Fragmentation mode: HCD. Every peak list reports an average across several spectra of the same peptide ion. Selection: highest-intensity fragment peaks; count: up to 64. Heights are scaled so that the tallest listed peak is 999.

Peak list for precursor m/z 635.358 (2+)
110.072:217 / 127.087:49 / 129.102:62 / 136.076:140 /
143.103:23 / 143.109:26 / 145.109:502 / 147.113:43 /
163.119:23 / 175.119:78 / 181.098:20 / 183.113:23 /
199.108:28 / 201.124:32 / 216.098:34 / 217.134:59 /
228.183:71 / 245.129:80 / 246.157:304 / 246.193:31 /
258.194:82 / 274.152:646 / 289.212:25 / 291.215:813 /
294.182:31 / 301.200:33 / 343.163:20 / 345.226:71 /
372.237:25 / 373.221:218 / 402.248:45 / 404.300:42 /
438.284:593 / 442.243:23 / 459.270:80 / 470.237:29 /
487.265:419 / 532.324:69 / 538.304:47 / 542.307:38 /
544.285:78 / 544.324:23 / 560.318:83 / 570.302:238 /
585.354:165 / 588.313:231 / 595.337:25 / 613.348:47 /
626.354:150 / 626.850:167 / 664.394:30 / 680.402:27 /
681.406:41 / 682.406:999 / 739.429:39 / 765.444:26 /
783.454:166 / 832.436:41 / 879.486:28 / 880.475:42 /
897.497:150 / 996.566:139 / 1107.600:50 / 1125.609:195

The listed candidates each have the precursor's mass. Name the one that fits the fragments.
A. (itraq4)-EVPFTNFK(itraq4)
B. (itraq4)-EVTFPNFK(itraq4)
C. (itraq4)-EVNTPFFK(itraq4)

Choice C, (itraq4)-EVNTPFFK(itraq4). Matches (b and y ions) = 7 for A, 7 for B and 12 for C.

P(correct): 0.99
Ion assignments: 291.215 (y1), 438.284 (y2), 585.354 (y3), 682.406 (y4), 783.454 (y5), 897.497 (y6), 996.566 (y7), 274.152 (b1), 373.221 (b2), 487.265 (b3), 588.313 (b4), 832.436 (b6), 664.394 (y4-H2O), 765.444 (y5-H2O), 879.486 (y6-H2O), 880.475 (y6-NH3), 470.237 (b3-NH3), 570.302 (b4-H2O), 246.157 (a1), 345.226 (a2), 459.270 (a3), 560.318 (a4), 626.354 (parent-H2O²⁺), 626.850 (parent-NH3²⁺), 181.098 (int(TP-H2O)), 199.108 (int(TP)), 216.098 (int(NT)), 217.134 (int(PF-CO)), 245.129 (int(PF)), 145.109 (tag ion)